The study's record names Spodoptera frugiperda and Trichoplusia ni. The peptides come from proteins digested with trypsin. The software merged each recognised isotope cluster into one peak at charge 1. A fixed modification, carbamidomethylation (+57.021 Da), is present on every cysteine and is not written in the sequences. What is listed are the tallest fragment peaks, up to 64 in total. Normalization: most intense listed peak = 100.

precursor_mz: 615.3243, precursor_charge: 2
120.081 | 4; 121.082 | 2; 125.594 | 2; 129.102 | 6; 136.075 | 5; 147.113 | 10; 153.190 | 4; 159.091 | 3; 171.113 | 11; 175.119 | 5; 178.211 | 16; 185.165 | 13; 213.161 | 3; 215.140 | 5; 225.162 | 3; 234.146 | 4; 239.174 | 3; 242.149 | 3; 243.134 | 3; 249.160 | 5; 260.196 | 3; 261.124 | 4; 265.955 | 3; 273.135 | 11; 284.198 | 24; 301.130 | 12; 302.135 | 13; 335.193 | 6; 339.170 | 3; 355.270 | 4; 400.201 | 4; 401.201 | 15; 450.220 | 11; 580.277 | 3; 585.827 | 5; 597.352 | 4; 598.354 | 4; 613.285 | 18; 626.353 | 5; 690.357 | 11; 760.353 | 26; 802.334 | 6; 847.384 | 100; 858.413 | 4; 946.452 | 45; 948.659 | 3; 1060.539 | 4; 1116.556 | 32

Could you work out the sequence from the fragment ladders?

Precursor (2+) at m/z 615.3243: neutral mass 1228.634 Da.

For the y series, read from the C-terminus and start from water plus a proton (19.018):
y1 147.113: +128.095 = K
y2 234.146: +87.033 = S
y3 335.193: +101.047 = T
y4 450.220: +115.027 = D
y5 613.285: +163.065 = Y
y6 760.353: +147.068 = F
y7 847.384: +87.031 = S
y8 946.452: +99.068 = V
y10 1116.556: +170.104 = possibly A + V, or G + L/I
Interval from the last y ion to the full peptide (MH+): 113.09 = L/I

b ladder from the N-terminus, baseline proton = 1.007:
b2 171.113: +170.106 = possibly A + V, or G + L/I
b3 284.198: +113.085 = L/I

Between the cleavages of b 171.113 and y 1116.556, by the precursor mass: 57.02 = G

The matching sequence is LGIVSFYDTSK, which has a calculated mass of 1228.634 Da. Caveat: nothing in these steps tells L from I.

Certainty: 0.99
Ions assigned: 120.08: imm(F); 129.10: y1-H2O; 136.08: imm(Y); 147.11: y1; 171.11: b2; 185.17: IV-CO internal; 213.16: IV internal; 234.15: y2; 284.20: b3; 335.19: y3; 450.22: y4; 613.29: y5; 760.35: y6; 847.38: y7; 946.45: y8; 1116.56: y10